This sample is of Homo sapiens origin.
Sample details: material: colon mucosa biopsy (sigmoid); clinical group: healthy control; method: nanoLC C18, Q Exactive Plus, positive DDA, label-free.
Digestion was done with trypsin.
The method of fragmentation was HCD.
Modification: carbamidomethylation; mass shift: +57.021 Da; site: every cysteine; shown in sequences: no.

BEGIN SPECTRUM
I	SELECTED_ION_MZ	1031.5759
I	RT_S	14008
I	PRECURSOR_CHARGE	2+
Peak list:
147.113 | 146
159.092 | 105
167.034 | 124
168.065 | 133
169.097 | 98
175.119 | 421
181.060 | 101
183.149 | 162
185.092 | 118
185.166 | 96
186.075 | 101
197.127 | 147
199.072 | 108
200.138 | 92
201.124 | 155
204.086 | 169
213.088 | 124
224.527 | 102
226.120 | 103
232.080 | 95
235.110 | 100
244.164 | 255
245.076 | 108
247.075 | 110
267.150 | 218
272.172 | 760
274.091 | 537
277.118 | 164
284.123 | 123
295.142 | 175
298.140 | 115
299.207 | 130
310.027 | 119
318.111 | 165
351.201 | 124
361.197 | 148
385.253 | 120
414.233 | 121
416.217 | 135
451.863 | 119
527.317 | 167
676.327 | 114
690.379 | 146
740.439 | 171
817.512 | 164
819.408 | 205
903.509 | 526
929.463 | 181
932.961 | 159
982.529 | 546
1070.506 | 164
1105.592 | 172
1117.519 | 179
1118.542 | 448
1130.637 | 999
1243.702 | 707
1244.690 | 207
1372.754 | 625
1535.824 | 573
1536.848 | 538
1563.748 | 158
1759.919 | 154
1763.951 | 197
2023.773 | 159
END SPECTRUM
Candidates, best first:
1. KVADLYELVQYAGNIIPR - 0.98
Molecular formula: C95H152N24O27
Monoisotopic mass: 2061.1259 Da
Precursor error: +5.5 ppm
Explained intensity: 40%
Source protein: Vacuolar protein sorting-associated protein 35 (VPS35, Q96QK1)
Location: 90-107
Organism: Homo sapiens
Peak assignments:
mz,ion
175.119,y1
272.172,y2
299.207,b3
385.253,y3
414.233,b4
527.317,b5
690.379,b6
740.439,y7
903.509,y8
1130.637,y10
1243.702,y11
1372.754,y12
1535.824,y13
1763.951,y15